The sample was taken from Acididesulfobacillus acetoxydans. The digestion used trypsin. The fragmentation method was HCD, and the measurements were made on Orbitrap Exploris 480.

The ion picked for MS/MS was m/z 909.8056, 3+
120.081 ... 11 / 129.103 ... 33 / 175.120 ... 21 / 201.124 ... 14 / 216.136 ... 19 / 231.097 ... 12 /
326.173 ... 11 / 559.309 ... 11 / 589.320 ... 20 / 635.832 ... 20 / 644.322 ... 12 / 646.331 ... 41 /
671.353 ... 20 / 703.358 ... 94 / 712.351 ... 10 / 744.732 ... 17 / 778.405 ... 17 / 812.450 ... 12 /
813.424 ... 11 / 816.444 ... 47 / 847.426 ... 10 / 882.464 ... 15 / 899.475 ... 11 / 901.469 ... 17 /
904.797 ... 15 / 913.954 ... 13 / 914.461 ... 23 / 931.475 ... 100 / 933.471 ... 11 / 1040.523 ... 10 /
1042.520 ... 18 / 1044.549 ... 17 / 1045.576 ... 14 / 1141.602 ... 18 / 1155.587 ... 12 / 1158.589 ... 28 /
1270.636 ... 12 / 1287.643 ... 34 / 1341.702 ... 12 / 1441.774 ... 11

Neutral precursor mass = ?
2726.395 Da [(m/z − 1.00728) × 3].

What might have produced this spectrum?
ETISKPGVSLEEAVENIDIGGPSMVR
Est. probability: 99%
Other possibilities: nothing close

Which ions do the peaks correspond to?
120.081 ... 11 unknown / 129.103 ... 33 unknown / 175.120 ... 21 y1 / 201.124 ... 14 int IS / 216.136 ... 19 int SK / 231.097 ... 12 b2 /
326.173 ... 11 b3-H2O / 559.309 ... 11 b5 / 589.320 ... 20 y5 / 635.832 ... 20 b12^2 / 644.322 ... 12 y12^2 / 646.331 ... 41 y6 /
671.353 ... 20 b13^2 / 703.358 ... 94 y7 / 712.351 ... 10 unknown / 744.732 ... 17 unknown / 778.405 ... 17 unknown / 812.450 ... 12 b8 /
813.424 ... 11 unknown / 816.444 ... 47 y8 / 847.426 ... 10 unknown / 882.464 ... 15 b9-NH3 / 899.475 ... 11 b9 / 901.469 ... 17 unknown /
904.797 ... 15 unknown / 913.954 ... 13 unknown / 914.461 ... 23 unknown / 931.475 ... 100 y9 / 933.471 ... 11 unknown / 1040.523 ... 10 unknown /
1042.520 ... 18 unknown / 1044.549 ... 17 y10 / 1045.576 ... 14 unknown / 1141.602 ... 18 b11 / 1155.587 ... 12 unknown / 1158.589 ... 28 y11 /
1270.636 ... 12 b12 / 1287.643 ... 34 y12 / 1341.702 ... 12 b13 / 1441.774 ... 11 unknown